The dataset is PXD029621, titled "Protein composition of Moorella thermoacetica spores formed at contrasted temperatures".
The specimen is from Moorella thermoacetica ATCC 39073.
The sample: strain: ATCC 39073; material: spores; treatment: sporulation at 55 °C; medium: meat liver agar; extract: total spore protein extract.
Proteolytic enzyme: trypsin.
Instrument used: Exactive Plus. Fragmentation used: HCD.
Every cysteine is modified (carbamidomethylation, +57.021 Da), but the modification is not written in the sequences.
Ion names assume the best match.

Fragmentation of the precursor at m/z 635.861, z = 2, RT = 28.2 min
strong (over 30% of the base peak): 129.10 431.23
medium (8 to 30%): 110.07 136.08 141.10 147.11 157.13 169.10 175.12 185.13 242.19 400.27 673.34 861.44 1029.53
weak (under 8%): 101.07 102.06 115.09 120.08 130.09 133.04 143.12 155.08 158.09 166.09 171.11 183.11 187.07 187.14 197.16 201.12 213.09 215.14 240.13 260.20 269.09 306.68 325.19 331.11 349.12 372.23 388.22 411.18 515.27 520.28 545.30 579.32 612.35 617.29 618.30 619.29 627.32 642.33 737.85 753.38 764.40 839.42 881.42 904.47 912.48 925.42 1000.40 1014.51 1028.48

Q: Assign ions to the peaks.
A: {"y1 +K": 147.11, "y4 +PSG": 388.22, "y8": 764.40, "y9 +P": 861.44, "y9 2+": 431.23, "y11 +PA": 1029.53, "y11 2+": 515.27, "y12 2+ +K": 579.32, "b2 +LK": 242.19, "y1-H2O": 129.10, "y1-NH3": 130.09, "imm. F": 120.08}

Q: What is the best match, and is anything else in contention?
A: {"LKPAPGFATPSGK": "confident"}

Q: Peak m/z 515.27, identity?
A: Ion: y11 2+. m/z: 515.27. Corresponds to the last 11 residues (PAPGFATPSGK), charge 2+.